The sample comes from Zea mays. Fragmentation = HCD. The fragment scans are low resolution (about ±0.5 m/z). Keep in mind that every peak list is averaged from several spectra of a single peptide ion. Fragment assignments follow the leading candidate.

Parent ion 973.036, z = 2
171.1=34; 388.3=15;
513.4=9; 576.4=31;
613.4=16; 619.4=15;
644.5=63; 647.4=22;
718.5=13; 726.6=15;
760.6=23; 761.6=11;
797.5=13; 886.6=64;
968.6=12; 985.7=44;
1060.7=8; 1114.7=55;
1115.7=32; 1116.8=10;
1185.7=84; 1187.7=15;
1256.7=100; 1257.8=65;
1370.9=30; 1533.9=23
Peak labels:
| m/z | ion |
|---|---|
| 171.1 | b2 |
| 513.4 | y6-18 |
| 576.4 | b5 |
| 644.5 | y7 |
| 760.6 | b7 |
| 761.6 | b7 M+1 |
| 886.6 | y9 |
| 968.6 | y10-17 |
| 985.7 | y10 |
| 1114.7 | y11 |
| 1115.7 | y11 M+1 |
| 1185.7 | y12 |
| 1256.7 | y13 |
| 1257.8 | y13 M+1 |
Proposed peptide: AVLEYLAAEVLELAGNAAK
Conf.: 90%
PTMs: none
Formula: C88H145N21O28
Bond coverage: 8 of 18